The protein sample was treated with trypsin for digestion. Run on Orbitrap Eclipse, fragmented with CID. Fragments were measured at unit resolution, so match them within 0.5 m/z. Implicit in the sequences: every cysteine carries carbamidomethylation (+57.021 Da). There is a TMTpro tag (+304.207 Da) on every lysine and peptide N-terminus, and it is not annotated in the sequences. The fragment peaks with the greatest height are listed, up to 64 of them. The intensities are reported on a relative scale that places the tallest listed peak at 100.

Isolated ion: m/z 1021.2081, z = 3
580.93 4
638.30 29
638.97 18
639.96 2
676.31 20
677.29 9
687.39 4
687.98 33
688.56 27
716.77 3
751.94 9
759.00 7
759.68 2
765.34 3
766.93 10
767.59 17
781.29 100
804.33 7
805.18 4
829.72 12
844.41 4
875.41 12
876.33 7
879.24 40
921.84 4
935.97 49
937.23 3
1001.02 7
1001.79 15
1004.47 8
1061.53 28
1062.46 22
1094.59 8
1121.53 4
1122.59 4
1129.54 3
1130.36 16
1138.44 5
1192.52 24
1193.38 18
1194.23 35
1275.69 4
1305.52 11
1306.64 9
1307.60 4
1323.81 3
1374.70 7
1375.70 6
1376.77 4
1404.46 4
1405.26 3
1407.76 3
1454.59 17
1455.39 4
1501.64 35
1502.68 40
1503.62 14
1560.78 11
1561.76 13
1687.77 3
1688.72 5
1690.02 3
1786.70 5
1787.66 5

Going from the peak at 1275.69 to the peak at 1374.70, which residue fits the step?
A residue mass of 99.07, that of valine (V), matches the observed gap of 99.01.

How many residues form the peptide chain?
Number of residues: 21.

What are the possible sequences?
KEFFDVWPVLMGEAQPYSGPR
How sure: confident, 99%

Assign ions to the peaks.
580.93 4 b4^2+
638.30 29 b5^2+
638.97 18 none
639.96 2 none
676.31 20 y6
677.29 9 y6 13C
687.39 4 none
687.98 33 b6^2+
688.56 27 none
716.77 3 none
751.94 9 none
759.00 7 none
759.68 2 none
765.34 3 none
766.93 10 none
767.59 17 none
781.29 100 b7^2+
804.33 7 y7
805.18 4 y7 13C
829.72 12 b8^2+
844.41 4 y15^2+
875.41 12 y8
876.33 7 y8 13C
879.24 40 b9^2+
921.84 4 none
935.97 49 b10^2+
937.23 3 none
1001.02 7 b11^2+
1001.79 15 none
1004.47 8 y9
1061.53 28 y10
1062.46 22 y10 13C
1094.59 8 none
1121.53 4 none
1122.59 4 none
1129.54 3 b14^2+
1130.36 16 none
1138.44 5 none
1192.52 24 y11
1193.38 18 y11 13C
1194.23 35 none
1275.69 4 b5
1305.52 11 y12
1306.64 9 y12 13C
1307.60 4 none
1323.81 3 b17^2+
1374.70 7 b6
1375.70 6 b6 13C
1376.77 4 none
1404.46 4 none
1405.26 3 none
1407.76 3 none
1454.59 17 none
1455.39 4 none
1501.64 35 y14
1502.68 40 y14 13C
1503.62 14 none
1560.78 11 b7
1561.76 13 none
1687.77 3 y15
1688.72 5 none
1690.02 3 none
1786.70 5 y16
1787.66 5 y16 13C

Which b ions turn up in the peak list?
b4, b5, b6, b7, b8, b9, b10, b11, b14 and b17.